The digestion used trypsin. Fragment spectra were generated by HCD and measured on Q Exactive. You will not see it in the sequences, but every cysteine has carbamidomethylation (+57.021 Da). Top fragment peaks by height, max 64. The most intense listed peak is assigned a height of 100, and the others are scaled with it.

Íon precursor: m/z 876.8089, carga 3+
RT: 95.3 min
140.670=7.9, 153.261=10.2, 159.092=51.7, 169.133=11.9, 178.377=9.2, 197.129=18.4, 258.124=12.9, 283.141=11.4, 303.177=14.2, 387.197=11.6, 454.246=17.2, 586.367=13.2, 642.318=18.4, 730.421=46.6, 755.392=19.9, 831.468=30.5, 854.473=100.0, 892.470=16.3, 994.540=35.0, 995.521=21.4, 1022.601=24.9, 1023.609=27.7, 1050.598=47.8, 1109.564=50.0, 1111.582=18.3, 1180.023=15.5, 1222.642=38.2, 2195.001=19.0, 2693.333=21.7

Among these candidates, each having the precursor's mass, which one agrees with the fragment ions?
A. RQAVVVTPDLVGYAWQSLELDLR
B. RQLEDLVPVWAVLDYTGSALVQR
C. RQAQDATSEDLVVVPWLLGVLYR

B (RQLEDLVPVWAVLDYTGSALVQR). b and y ions with a match: 1 for A, 10 for B and 0 for C.

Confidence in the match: 99%
Annotation:
- 159.092: W immonium
- 169.133: int. VP-CO
- 197.129: int. VP
- 258.124: int. WA
- 303.177: y2
- 454.246: int. PVWA
- 586.367: y5
- 642.318: b5
- 730.421: y7
- 831.468: y8
- 854.473: b7
- 994.540: y9
- 1022.601: a9
- 1023.609: a9 isotope
- 1050.598: b9
- 1109.564: y10
- 1222.642: y11